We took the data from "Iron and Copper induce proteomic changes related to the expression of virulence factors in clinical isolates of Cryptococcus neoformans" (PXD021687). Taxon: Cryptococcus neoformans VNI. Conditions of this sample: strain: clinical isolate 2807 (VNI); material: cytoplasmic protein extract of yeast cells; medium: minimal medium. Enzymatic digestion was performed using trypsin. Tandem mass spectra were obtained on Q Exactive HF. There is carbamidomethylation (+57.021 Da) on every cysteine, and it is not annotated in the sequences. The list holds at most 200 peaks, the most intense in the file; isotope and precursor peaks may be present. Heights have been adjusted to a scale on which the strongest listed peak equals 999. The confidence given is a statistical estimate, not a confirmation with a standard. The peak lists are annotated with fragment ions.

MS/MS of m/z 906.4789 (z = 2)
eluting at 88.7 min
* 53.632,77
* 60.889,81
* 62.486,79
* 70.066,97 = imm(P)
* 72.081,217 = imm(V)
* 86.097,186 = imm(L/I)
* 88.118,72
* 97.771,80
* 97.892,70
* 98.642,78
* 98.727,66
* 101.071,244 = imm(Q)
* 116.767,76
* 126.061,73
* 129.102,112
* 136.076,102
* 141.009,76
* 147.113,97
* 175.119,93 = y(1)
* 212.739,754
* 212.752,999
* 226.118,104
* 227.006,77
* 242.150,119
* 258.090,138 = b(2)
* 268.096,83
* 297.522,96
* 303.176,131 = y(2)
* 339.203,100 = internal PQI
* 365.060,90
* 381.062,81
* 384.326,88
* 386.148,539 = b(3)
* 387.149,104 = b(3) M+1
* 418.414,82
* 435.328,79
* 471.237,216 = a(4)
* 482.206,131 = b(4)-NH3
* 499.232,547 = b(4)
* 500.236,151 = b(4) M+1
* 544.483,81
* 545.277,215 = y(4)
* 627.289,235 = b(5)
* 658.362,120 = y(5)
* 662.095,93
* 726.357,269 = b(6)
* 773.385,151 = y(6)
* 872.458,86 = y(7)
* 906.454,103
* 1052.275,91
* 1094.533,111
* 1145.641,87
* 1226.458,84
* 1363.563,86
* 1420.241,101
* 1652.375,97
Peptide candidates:
1. CPQIQVTIVDLNQQR: 99%
PTMs: only the fixed ones
Calculated mass: 1810.9360 Da
Share of listed intensity explained: 46%
Cleavages seen: 11 of 14
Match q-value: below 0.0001
Protein's organism: Cryptococcus neoformans
Residues the ladder does not order: C1-P2, T7-I8, N12-Q13